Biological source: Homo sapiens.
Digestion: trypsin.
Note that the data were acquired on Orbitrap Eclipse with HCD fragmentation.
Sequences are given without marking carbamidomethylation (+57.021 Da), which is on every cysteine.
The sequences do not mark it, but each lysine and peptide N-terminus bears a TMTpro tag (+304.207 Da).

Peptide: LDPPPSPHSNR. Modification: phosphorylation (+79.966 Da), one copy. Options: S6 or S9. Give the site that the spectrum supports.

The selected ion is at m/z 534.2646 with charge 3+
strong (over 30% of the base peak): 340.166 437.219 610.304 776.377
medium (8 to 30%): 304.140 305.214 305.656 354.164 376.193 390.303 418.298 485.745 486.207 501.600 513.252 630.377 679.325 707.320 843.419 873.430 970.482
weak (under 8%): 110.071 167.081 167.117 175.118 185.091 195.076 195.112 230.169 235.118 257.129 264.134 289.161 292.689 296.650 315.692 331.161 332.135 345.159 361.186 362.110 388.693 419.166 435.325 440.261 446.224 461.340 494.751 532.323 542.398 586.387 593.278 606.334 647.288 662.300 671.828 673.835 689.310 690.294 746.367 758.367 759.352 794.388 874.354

The site turns out to be S6: LDPPPS[Phospho]PHSNR. The fragment evidence, y3 at 376.193, y4 at 513.252 and y5 at 610.304, agrees with S6 but not with S9.

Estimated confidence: confident
Marked peaks: 175.118 y1, 289.161 y2, 376.193 y3, 513.252 y4, 257.129 y4²⁺, 610.304 y5, 305.656 y5²⁺, 874.354 y7, 486.207 y8²⁺, 418.298 b1, 630.377 b3, 593.278 y5-NH3, 296.650 y5-H2O²⁺, 679.325 y6-H3PO4, 340.166 y6-H3PO4²⁺, 776.377 y7-H3PO4, 388.693 y7-H3PO4²⁺, 873.430 y8-H3PO4, 437.219 y8-H3PO4²⁺, 970.482 y9-H3PO4, 485.745 y9-H3PO4²⁺, 390.303 a1, 501.600 prec-H3PO4³⁺, 167.117 PP-CO internal, 195.112 PP internal, 235.118 PH internal, 362.110 PPS[Phospho] internal, 110.071 immonium H, 305.214 whole tag